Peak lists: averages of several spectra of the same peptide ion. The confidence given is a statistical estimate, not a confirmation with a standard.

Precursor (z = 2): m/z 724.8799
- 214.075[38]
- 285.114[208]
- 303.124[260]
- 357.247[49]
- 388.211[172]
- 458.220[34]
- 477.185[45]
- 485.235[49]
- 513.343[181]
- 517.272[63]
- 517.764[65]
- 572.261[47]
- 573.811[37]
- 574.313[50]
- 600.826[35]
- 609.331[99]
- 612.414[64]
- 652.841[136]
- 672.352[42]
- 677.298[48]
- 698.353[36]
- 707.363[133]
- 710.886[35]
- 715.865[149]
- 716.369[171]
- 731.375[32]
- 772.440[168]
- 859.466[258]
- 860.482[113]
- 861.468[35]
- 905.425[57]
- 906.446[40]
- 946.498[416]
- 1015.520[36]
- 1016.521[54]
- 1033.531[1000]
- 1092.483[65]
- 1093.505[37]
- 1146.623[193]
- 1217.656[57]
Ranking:
#1 SGSAISSSC(+57.02)VRPLK (firm, 99%)
Molecular formula: C59H105N19O21S; Intensity explained: 86%; Bonds covered: 10 of 13; Order not fixed by the main ion series: S1-G2, P12-K14
Annotated peaks:
b3-H2O: 214.08
b4-H2O: 285.11
b4: 303.12
y3: 357.25
b6-H2O: 485.24
y4: 513.34
y9(2+): 517.27
y9(2+) M+1: 517.76
b7-H2O: 572.26
y10(2+): 573.81
y10(2+) M+1: 574.31
y11-NH3(2+): 600.83
y11(2+): 609.33
y5: 612.41
y12(2+): 652.84
y13-H2O(2+): 672.35
b8: 677.30
precursor-H2O(2+): 715.87
precursor-NH3(2+): 716.37
y6: 772.44
y7: 859.47
y7 M+1: 860.48
y8: 946.50
y9-H2O: 1015.52
y9-NH3: 1016.52
y9: 1033.53
b11: 1092.48
y10: 1146.62
y11: 1217.66

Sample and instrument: Origin (species): Zea mays. Peptide fragmentation: CID.